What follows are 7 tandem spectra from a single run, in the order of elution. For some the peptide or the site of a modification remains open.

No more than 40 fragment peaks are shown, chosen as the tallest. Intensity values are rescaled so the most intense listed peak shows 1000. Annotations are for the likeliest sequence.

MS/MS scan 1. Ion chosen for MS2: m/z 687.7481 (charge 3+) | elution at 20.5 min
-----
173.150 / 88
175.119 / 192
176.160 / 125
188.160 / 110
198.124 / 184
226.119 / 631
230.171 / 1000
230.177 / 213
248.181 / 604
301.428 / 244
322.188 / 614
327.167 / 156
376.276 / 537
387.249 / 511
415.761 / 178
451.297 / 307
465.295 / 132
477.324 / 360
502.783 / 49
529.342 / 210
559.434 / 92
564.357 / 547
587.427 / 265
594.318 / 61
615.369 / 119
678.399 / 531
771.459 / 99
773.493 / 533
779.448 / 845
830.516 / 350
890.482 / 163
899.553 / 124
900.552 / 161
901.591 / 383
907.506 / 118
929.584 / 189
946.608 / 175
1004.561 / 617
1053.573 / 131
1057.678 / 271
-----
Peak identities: tag ion at 230.171, int PQT at 327.167, y1+ at 376.276, y2+ at 477.324, y7++ at 502.783, b6++ at 529.342, y3+ at 564.357, y4+ at 678.399, y5+ at 779.448, y6-NH3+ at 890.482, y6+ at 907.506, y7+ at 1004.561, b6+ at 1057.678
Putative peptide: [TMT6plex]-KADGVK[TMT6plex]PQTNSTK[TMT6plex] (70%) / K[TMT6plex]ADGVK[TMT6plex]PQTNSTK[TMT6plex] (30%)
Protein match: Calcium/calmodulin-dependent protein kinase type II subunit beta (Camk2b, P28652)
Protein's organism: Mus musculus

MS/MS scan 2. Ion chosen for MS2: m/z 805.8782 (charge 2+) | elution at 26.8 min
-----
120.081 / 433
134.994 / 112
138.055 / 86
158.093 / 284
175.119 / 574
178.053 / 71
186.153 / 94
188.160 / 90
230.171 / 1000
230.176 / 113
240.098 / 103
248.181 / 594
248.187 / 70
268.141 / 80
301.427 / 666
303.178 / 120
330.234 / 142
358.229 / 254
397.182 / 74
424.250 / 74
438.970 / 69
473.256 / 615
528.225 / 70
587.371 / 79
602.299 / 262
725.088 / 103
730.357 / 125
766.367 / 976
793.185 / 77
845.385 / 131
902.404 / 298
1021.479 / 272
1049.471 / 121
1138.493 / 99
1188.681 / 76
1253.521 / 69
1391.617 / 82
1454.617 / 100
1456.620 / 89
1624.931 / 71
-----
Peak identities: imm. F at 120.081, y1-NH3+ at 158.093, y1+ at 175.119, tag ion at 230.171, y2+ at 303.178, a1+ at 330.234, b1+ at 358.229, b2+ at 473.256, b3+ at 602.299, b4+ at 730.357, y6+ at 766.367, b5+ at 845.385, b6+ at 902.404, a7+ at 1021.479, b7+ at 1049.471, y9+ at 1138.493, y10+ at 1253.521
Putative peptide: [TMT6plex]-QDEQN[Deamidated]GFMQQR (99%)
Precursor mass error: +3.8 ppm
Share of listed intensity explained: 66%
Protein match: Protein piccolo (Pclo, Q9QYX7)
Protein's organism: Mus musculus

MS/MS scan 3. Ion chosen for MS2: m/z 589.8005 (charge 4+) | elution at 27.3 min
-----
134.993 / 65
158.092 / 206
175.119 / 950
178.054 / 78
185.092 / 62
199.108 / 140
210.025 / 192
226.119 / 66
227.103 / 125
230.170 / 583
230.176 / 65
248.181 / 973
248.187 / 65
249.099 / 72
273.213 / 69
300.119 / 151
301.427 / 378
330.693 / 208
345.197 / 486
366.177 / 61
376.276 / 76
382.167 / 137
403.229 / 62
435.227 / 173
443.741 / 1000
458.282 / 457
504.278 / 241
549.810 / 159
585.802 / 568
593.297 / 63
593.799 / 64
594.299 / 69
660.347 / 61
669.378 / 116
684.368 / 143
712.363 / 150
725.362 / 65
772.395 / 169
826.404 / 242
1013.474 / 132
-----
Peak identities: y1-NH3+ at 158.092, y1+ at 175.119, int PS at 185.092, int PE-CO at 199.108, int PE at 227.103, tag ion at 230.170, int DPS at 300.119, y5++ at 330.693, b1+ at 345.197, y3+ at 403.229, y7-NH3++ at 435.227, y7++ at 443.741, b2+ at 458.282, y4+ at 504.278, b8++ at 585.802, y10++ at 593.297, y10++ isotope at 593.799, y10++ 2nd isotope at 594.299, b4+ at 669.378, int PERTVE at 712.363, y6-NH3+ at 772.395
Putative peptide: [TMT6plex]-DLPNRTEDPSDPERTVER as its M+1 isotope (99%)
Share of listed intensity explained: 66%
Protein match: Ryanodine receptor 2 (Ryr2, E9Q401)
Protein's organism: Mus musculus

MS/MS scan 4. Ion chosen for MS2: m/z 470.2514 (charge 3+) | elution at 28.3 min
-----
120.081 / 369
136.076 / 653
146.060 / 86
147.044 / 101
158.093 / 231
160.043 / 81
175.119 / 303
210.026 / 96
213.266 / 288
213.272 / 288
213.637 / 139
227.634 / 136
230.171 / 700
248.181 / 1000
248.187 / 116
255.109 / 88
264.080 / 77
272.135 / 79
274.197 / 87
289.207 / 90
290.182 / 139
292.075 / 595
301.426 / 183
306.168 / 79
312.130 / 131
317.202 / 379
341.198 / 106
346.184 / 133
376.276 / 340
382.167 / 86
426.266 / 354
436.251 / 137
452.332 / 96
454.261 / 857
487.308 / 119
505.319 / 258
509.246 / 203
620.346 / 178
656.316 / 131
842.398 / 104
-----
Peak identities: imm. F at 120.081, imm. Y at 136.076, y1-NH3+ at 158.093, y1+ at 175.119, b2++ at 227.634, tag ion at 230.171, y2-NH3+ at 272.135, a1+ at 289.207, b1+ at 317.202, b4++ at 341.198, y3+ at 346.184, a2+ at 426.266, b2-H2O+ at 436.251, b2+ at 454.261, y4+ at 509.246, y5+ at 656.316
Putative peptide: [TMT6plex]-SHLNAFYGNR as its M+1 isotope (99%)
Share of listed intensity explained: 51%
Protein match: Serine-rich coiled-coil domain-containing protein 2 (Ccser2, Q3UHI0)
Protein's organism: Mus musculus

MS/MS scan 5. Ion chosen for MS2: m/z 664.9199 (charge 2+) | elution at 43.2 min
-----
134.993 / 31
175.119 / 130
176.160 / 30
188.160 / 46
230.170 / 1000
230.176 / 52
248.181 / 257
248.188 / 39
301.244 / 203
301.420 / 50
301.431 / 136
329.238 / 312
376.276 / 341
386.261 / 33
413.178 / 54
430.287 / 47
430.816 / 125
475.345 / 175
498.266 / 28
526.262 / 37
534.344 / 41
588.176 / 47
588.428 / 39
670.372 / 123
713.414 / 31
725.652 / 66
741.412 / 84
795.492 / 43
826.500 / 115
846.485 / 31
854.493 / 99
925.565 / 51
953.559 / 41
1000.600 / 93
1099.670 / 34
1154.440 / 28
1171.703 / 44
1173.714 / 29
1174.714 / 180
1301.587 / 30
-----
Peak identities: tag ion at 230.170, a1+ at 301.244, b1+ at 329.238, y1+ at 376.276, int TSH[Oxidation]A at 413.178, b2+ at 430.287, y2+ at 475.345, y3+ at 588.428, b4+ at 670.372, a5+ at 713.414, b5+ at 741.412, y5-NH3+ at 795.492, a6+ at 826.500, b6+ at 854.493, a7+ at 925.565, b7+ at 953.559, y7+ at 1000.600
Putative peptide: [TMT6plex]-VTSH[Oxidation]AIVK[TMT6plex] (75%) / anything else (25%)

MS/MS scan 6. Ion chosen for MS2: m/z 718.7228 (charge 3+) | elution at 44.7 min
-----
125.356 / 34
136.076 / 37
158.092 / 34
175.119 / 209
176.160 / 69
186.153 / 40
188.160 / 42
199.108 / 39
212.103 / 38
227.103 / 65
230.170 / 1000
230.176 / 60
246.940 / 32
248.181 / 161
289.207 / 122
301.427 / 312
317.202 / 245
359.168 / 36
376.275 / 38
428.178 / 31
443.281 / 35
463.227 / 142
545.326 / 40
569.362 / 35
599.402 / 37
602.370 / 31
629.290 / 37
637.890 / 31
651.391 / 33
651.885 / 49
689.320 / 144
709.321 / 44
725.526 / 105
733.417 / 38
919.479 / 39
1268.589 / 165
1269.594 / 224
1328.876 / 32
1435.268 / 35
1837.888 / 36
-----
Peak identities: imm. Y at 136.076, y1-NH3+ at 158.092, y1+ at 175.119, tag ion at 230.170, a1+ at 289.207, b1+ at 317.202, y3-NH3+ at 359.168, int PESN at 428.178, b4++ at 443.281, y4+ at 463.227, int PNK[TMT6plex] at 569.362, b8++ at 651.391, y6+ at 689.320, y11+ at 1268.589, y11+ isotope at 1269.594
Putative peptide: [TMT6plex]-SPNK[TMT6plex]PTFAYPESNSR as its M+1 isotope (85%) / anything else (15%)
Share of listed intensity explained: 63%
Protein match: Centrosomal protein of 57 kDa (Cep57, Q8CEE0)
Protein's organism: Mus musculus

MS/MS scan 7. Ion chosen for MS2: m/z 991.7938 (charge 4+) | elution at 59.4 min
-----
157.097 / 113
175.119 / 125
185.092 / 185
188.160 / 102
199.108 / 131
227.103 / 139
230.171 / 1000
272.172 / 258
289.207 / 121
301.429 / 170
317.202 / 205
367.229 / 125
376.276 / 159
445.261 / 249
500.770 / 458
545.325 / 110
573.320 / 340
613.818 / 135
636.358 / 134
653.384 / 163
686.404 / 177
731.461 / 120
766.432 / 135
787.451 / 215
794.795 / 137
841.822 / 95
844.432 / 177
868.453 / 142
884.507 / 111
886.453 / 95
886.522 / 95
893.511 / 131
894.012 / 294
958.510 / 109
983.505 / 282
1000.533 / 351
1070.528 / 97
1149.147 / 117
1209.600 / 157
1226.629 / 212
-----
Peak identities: int PS-CO at 157.097, y1+ at 175.119, int PS at 185.092, int PE-CO at 199.108, int PE at 227.103, tag ion at 230.171, y2+ at 272.172, a1+ at 289.207, b1+ at 317.202, b2+ at 445.261, y9++ at 500.770, a3+ at 545.325, b3+ at 573.320, y11++ at 613.818, y6-NH3+ at 636.358, y6+ at 653.384, b4+ at 686.404, b18+++ at 766.432, b5+ at 787.451, b20+++ at 841.822, b21+++ at 884.507, y8-NH3+ at 886.453, b6+ at 886.522, y9-NH3+ at 983.505, y9+ at 1000.533, y11-NH3+ at 1209.600, y11+ at 1226.629
Putative peptide: [TMT6plex]-SQQLTVSAAQK[TMT6plex]PRPSSGN[Deamidated]LLQSPEPSYGPARPR (55%) / [TMT6plex]-SQQLTVSAAQ[Deamidated]K[TMT6plex]PRPSSGNLLQSPEPSYGPARPR (15%) / [TMT6plex]-SQQLTVSAAQK[TMT6plex]PRPSSGNLLQSPEPSYGPARPR as its M+1 isotope (10%) / anything else (20%)
Protein match: Ras/Rap GTPase-activating protein SynGAP (Syngap1, F6SEU4)
Protein's organism: Mus musculus

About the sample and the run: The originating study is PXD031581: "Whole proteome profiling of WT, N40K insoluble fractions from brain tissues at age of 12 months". Sampled organism(s): Mus musculus. Proteins were proteolysed with trypsin. The peptide ions were fragmented by HCD; the mass spectrometer was Q Exactive HF.